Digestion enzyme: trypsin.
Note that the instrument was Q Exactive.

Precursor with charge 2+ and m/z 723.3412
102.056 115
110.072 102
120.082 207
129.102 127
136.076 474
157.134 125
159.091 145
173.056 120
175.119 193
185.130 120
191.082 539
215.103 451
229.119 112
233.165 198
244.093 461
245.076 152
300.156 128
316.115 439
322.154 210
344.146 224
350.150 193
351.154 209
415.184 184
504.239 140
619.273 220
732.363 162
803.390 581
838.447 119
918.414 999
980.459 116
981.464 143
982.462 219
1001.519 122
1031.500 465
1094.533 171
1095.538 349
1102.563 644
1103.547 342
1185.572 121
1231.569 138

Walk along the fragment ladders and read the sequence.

Precursor m/z = 723.3412, charge = 2+, neutral mass = 1444.668 Da.

Beginning at water plus a proton (19.018), read the y ions from the C-terminus:
y1 175.119: +156.101 = R
y? 504.239: +329.120 = a gap, left open
y? 619.273: +115.034 = D
y? 732.363: +113.090 = L/I
y? 803.390: +71.027 = A
y? 918.414: +115.024 = D
y? 1031.500: +113.086 = L/I
y? 1231.569: +200.069 = perhaps A + E (order unknown)
Step from the final y ion to the whole peptide (MH+): 214.11 = perhaps D + V (order unknown)

Start at 1.007 (a proton) and follow the b series from the N-terminus:
b2 215.103: +214.096 = perhaps D + V (order unknown)
b3 344.146: +129.043 = E
b4 415.184: +71.038 = A

Combined: (214.096 Da)EALDALD(329.120 Da)R. These steps give only the mass of each gap. Any L could be I.

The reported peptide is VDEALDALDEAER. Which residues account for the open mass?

Gap 214.096 -> VD (214.095)
Gap 329.120 -> EAE (329.122)
Its calculated mass is 1444.668 Da, and the precursor gives 1444.668.

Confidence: confident
Assigned peaks:
175.12: y1
504.24: y4
619.27: y5
732.36: y6
803.39: y7
918.41: y8
1031.50: y9
1231.57: y11
215.10: b2
344.15: b3
415.18: b4
300.16: internal-ALD
316.12: internal-DEA
102.06: Imm-E